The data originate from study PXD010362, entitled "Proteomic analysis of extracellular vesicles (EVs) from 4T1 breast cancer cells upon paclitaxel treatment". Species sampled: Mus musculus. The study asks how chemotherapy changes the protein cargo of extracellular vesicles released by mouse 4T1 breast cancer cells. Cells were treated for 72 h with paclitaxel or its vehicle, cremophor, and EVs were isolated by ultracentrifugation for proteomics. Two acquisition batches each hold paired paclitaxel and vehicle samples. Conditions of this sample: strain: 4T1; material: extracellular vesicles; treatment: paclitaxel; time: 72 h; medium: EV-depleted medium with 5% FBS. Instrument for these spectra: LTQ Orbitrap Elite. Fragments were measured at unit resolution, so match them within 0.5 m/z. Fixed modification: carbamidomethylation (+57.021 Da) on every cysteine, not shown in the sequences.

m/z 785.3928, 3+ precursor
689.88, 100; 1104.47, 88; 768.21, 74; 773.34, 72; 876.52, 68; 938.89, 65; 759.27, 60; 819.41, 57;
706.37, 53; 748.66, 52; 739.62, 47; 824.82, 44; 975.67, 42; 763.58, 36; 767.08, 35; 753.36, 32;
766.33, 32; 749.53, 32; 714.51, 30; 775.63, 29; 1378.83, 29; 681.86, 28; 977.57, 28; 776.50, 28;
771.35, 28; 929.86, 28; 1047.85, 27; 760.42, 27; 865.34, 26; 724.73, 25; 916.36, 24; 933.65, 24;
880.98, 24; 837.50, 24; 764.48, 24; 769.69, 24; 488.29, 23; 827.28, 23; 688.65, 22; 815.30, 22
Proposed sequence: not identified
Observed mass: 2353.157 Da